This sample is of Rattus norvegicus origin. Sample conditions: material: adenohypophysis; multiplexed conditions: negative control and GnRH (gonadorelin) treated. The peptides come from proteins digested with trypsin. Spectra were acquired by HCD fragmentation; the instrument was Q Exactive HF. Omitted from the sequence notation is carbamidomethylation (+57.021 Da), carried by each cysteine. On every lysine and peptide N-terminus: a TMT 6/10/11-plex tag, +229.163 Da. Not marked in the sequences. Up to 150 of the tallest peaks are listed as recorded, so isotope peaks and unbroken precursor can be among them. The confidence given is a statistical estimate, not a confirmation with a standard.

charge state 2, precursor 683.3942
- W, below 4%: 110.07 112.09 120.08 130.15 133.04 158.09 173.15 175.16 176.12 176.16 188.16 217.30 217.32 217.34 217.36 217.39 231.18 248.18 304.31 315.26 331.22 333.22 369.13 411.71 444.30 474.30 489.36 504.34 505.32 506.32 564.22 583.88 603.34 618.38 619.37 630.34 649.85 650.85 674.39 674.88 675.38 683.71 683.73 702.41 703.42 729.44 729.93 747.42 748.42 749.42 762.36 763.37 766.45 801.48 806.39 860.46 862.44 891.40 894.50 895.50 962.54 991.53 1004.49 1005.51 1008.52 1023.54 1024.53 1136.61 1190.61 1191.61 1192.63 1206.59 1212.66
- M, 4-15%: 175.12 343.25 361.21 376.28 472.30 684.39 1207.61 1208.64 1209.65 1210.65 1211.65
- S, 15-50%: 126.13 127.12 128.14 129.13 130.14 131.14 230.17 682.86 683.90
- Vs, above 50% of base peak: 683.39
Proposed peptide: LEFENQK (99%)
Formula: C56[13C]8H102N12[15N]2O18; Mass error: +2.4 ppm; Matched intensity: 66%; Bond coverage: 6 of 6; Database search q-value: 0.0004; Precursor neutral mass: 1364.774 Da; Residues whose order the peaks leave open: none
Peak labels: {"376.28": "y1", "504.34": "y2", "618.38": "y3", "747.42": "y4", "894.50": "y5", "1023.54": "y6", "343.25": "b1", "472.30": "b2", "619.37": "b3", "748.42": "b4", "862.44": "b5", "1005.51": "y6-H2O", "315.26": "a1", "444.30": "a2", "674.39": "precursor-H2O++", "674.88": "precursor-NH3++", "683.39": "precursor++", "120.08": "imm. F", "230.17": "intact tag", "126.13": "reporter ion", "127.12": "reporter ion", "128.14": "reporter ion", "129.13": "reporter ion", "130.14": "reporter ion", "131.14": "reporter ion", "231.18": "intact tag isotope", "683.90": "precursor++ isotope", "684.39": "precursor++ 2nd isotope", "749.42": "b4 isotope", "895.50": "y5 isotope"}